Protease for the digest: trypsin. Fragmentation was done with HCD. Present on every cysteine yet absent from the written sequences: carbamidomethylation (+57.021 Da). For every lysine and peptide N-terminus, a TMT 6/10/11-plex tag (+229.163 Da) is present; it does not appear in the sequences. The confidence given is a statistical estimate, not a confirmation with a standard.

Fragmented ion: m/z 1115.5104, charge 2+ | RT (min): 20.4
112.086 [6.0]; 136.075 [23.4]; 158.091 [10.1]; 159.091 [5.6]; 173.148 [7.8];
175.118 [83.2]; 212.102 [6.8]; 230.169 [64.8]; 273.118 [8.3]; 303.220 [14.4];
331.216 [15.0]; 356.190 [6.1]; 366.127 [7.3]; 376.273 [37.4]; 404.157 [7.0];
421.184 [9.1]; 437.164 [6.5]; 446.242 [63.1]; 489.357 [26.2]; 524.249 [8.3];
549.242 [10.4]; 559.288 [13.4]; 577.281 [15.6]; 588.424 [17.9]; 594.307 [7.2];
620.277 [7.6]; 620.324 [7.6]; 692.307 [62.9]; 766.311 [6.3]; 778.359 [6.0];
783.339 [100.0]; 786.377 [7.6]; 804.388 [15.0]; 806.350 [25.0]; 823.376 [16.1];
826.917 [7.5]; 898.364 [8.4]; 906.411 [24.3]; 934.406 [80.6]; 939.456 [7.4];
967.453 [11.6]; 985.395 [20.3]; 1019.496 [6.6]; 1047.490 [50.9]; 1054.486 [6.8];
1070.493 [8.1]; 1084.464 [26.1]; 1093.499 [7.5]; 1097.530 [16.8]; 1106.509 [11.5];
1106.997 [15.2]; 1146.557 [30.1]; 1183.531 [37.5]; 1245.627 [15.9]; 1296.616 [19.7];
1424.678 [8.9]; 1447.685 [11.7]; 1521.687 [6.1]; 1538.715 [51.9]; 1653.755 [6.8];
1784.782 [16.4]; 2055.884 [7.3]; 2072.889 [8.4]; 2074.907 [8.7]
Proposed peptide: TDMDNQIVVSDYAQMDR
ID confidence: almost certain
Could also be: none in contention
PTMs: only the fixed ones
Elemental formula: C89[13C]4H149N24[15N]O34S2
Calculated monoisotopic mass: 2229.0245 Da
Precursor error: -8.2 ppm
Explained intensity: 79%
Bond coverage: 15 of 16
Precursor neutral mass: 2229.006 Da
Order taken from the database: M15-D16
Peak assignments:
ion	m/z
imm(R-NH3)	112.086
imm(Y)	136.075
y1-NH3	158.091
y1	175.118
whole tag	230.169
y2-NH3	273.118
a1	303.220
b1	331.216
int NQI	356.190
int SDY	366.127
y3-NH3	404.157
y3	421.184
int SDYA	437.164
b2	446.242
y4	549.242
b3	577.281
y5	620.277
b4	692.307
y6-NH3	766.311
a5	778.359
y6	783.339
b5	806.350
y7	898.364
a6	906.411
b6	934.406
y8	985.395
a7	1019.496
b7	1047.490
y9	1084.464
prec-H2O++	1106.509
prec-NH3++	1106.997
b8	1146.557
y10	1183.531
b9	1245.627
y11	1296.616
y12	1424.678
b11	1447.685
y13-NH3	1521.687
y13	1538.715
y14	1653.755
y15	1784.782